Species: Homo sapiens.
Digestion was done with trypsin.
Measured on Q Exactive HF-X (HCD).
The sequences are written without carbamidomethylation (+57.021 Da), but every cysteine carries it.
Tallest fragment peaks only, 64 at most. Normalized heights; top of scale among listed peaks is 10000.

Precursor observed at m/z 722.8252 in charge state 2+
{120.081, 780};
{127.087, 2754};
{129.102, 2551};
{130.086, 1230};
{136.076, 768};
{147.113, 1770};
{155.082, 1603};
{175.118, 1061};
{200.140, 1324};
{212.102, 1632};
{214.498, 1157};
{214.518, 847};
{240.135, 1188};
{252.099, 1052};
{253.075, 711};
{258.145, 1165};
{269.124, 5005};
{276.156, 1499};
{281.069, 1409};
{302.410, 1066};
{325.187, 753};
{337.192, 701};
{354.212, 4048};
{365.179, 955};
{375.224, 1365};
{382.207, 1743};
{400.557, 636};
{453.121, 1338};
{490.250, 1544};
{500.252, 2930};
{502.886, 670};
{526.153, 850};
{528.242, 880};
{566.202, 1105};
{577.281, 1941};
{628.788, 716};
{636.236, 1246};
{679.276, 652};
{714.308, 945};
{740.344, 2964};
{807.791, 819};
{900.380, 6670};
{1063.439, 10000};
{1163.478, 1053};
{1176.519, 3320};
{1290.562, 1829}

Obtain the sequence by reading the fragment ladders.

The precursor has m/z 722.8252 and charge 2+, which gives a neutral mass of 1443.636 Da.

The y ladder begins at 19.018 (water plus a proton) and is read from the C-terminus:
y1 147.113: +128.095 = K
y2 276.156: +129.043 = E
y3 375.224: +99.068 = V
y4 490.250: +115.026 = D
y5 577.281: +87.031 = S
y6 740.344: +163.063 = Y
y7 900.380: +160.036 = C(+57.02)
y8 1063.439: +163.059 = Y
y9 1176.519: +113.080 = L/I
y10 1290.562: +114.043 = N
Interval from the last y ion to the full peptide (MH+): 154.08 = a gap (could be G + P, in either order)

b series read N-terminus first; origin at a proton (1.007):
b2 155.082: +154.075 = a gap (could be G + P, in either order)
b3 269.124: +114.042 = N
b4 382.207: +113.083 = L/I

That gives [gap 154.075]NLYCYSDVEK; these steps do not settle the rest. L stands for leucine or isoleucine, which have the same mass.

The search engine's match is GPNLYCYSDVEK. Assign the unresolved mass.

Gap 154.075 -> GP (154.074)
The whole peptide comes to 1443.634 Da, against 1443.636 measured.

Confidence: 99%
Labelled peaks: 1063.439 = y8, 900.380 = y7, 269.124 = b3, 354.212 = a4, 1176.519 = y9, 740.344 = y6, 127.087 = a2, 129.102 = y1-H2O, 577.281 = y5, 1290.562 = y10, 147.113 = y1, 382.207 = b4, 212.102 = int PN, 155.082 = b2, 490.250 = y4, 276.156 = y2, 375.224 = y3, 130.086 = y1-NH3, 258.145 = y2-H2O, 252.099 = b3-NH3, 365.179 = b4-NH3, 714.308 = parent-NH3++, 528.242 = b5-NH3, 136.076 = immonium Y, 325.187 = int PNL